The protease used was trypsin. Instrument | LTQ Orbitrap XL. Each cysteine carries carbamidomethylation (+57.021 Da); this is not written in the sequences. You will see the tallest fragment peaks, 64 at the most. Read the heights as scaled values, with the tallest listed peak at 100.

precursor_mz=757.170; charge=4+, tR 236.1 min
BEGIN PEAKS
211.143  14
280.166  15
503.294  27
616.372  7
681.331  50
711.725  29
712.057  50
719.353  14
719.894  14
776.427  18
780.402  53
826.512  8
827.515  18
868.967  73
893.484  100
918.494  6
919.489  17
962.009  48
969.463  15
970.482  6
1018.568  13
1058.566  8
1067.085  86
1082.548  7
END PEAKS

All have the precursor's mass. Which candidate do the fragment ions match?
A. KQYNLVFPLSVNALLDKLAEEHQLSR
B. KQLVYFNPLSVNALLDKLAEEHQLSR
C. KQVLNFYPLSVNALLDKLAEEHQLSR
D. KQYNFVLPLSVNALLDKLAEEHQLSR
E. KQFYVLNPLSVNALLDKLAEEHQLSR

KQYNFVLPLSVNALLDKLAEEHQLSR, candidate D. b and y ions matched in the spectrum: 12 for A, 12 for B, 12 for C, 14 for D and 12 for E.

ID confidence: 90%
Fragment ions: y4 (503.294), y8 (969.463), y9 (1082.548), y12(2+) (719.894), y13(2+) (776.427), y15(2+) (868.967), y16(2+) (918.494), y17(2+) (962.009), y18(2+) (1018.568), y19(2+) (1067.085), y19(3+) (711.725), b5 (681.331), b6 (780.402), b7 (893.484), y19-NH3(2+) (1058.566), int LP (211.143), y19(3+) 13C (712.057)